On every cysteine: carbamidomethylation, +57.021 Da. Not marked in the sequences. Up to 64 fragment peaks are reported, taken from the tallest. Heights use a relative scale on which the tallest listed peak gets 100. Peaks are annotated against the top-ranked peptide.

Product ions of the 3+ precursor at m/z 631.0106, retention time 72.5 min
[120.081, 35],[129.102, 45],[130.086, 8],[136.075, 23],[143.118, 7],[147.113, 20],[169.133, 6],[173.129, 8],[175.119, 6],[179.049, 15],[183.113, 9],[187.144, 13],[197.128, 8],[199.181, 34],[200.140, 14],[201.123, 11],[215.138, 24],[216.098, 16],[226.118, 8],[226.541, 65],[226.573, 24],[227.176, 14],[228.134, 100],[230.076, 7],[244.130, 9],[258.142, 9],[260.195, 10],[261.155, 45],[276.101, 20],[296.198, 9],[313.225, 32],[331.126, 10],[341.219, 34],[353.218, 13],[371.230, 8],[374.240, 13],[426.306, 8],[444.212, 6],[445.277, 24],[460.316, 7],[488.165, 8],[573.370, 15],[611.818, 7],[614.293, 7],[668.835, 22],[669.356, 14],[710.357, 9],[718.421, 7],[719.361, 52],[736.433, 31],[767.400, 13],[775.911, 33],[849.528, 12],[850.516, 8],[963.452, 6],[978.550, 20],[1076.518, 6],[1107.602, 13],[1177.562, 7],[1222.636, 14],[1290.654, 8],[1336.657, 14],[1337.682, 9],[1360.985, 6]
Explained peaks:
y1-18 129.10
y1-17 130.09
imm(Y) 136.08
y1 147.11
int. LT-28 187.14
int. LT-18 197.13
int. LI-28 199.18
a3 200.14
int. LT 215.14
int. TN 216.10
int. LI 227.18
b3 228.13
int. ND 230.08
y2-17 244.13
y2 261.16
a4 313.23
int. TND 331.13
b4 341.22
y3 374.24
y4 445.28
int. NDEE 488.17
y5 573.37
y10^2 611.82
y11^2 668.84
y12-18^2 710.36
y12^2 719.36
y6 736.43
b8-17 767.40
y13^2 775.91
y7 849.53
y8 978.55
y9 1107.60
y10 1222.64
y11 1336.66
Rank 1: GGLILTNDEEIYKAINK
Reliability: 0.99
Modifications: none
Bond coverage: 14 of 16
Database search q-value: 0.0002
Organism: Fervidobacterium changbaicum

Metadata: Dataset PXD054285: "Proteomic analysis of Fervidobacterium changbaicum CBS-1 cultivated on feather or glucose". The material is from Fervidobacterium changbaicum. Sample conditions: strain: CBS-1; genome: CP026721. Proteins were cut into peptides with trypsin. Instrument of acquisition: Orbitrap Exploris 480.